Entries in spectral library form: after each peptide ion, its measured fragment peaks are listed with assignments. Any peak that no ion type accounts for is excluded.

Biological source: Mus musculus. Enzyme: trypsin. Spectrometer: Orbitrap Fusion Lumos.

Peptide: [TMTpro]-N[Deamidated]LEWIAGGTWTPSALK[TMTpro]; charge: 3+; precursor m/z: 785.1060
157.097 62 (PS-CO internal), 159.076 52 (GT internal), 159.091 562 (W immonium), 167.081 88 (PS-H2O internal), 185.092 102 (PS internal), 216.098 45 (GGT internal),
238.118 78 (PSA-H2O internal), 256.129 113 (PSA internal), 288.134 80 (TW internal), 305.214 277 (cleaved tag), 420.240 521 (b1), 451.319 1000 (y1),
533.324 186 (b2), 564.403 388 (y2), 634.372 63 (a3), 635.440 242 (y3), 662.366 621 (b3), 722.471 206 (y4),
819.523 959 (y5), 820.450 228 (a4), 848.445 892 (b4), 920.570 113 (y6), 933.534 101 (a5), 961.528 446 (b5),
1032.565 208 (b6), 1089.584 60 (b7), 1146.606 115 (b8), 1229.642 195 (b9-H2O), 1247.658 84 (b9), 1415.722 49 (b10-H2O)
Assignment confidence: 0.99

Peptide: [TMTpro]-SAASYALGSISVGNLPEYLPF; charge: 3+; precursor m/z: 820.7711
120.080 584 (F immonium), 136.075 335 (Y immonium), 263.138 727 (y2), 305.214 123 (cleaved tag), 390.165 258 (PEY internal), 392.246 102 (b1),
463.283 61 (b2), 503.250 68 (LPEY internal), 534.320 125 (b3), 621.352 282 (b4), 756.419 67 (a5), 766.404 259 (b5-H2O),
784.415 355 (b5), 855.452 1000 (b6), 968.536 319 (b7), 1025.556 199 (b8), 1094.578 241 (b9-H2O), 1112.590 172 (b9),
1207.663 110 (b10-H2O)
Assignment confidence: 0.99

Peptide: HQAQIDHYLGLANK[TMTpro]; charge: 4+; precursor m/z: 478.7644
110.071 343 (H immonium), 136.075 203 (Y immonium), 249.098 60 (b2-NH3), 266.124 135 (b2), 305.214 248 (cleaved tag), 337.161 31 (b3),
451.319 373 (y1), 465.219 57 (b4), 548.335 142 (y2-NH3), 565.362 195 (y2), 578.303 52 (b5), 619.371 50 (y3-NH3),
676.304 27 (b6-NH3), 693.329 461 (b6), 802.393 337 (a7), 812.376 74 (b7-H2O), 830.388 1000 (b7), 965.457 205 (a8),
975.440 28 (b8-H2O), 993.451 366 (b8), 1078.540 52 (a9), 1106.535 102 (b9), 1163.556 337 (b10), 1248.645 27 (a11),
1276.644 50 (b11)
Assignment confidence: 0.99

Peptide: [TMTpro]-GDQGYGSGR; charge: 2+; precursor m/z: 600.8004
112.087 76 (R-NH3 immonium), 136.075 229 (Y immonium), 158.092 237 (y1-NH3), 175.119 338 (y1), 215.114 67 (y2-NH3), 232.140 58 (y2),
301.114 39 (DQG internal), 302.145 45 (y3-NH3), 305.214 66 (cleaved tag), 319.172 35 (y3), 359.167 86 (y4-NH3), 362.235 39 (b1),
376.193 81 (y4), 477.262 211 (b2), 522.230 49 (y5-NH3), 539.256 42 (y5), 579.251 47 (y6-NH3), 596.277 100 (y6),
605.319 72 (b3), 662.341 206 (b4), 706.325 137 (y7-H2O), 707.309 215 (y7-NH3), 724.336 1000 (y7), 797.410 53 (a5),
825.404 43 (b5), 839.361 45 (y8), 882.424 45 (b6)
Assignment confidence: 0.99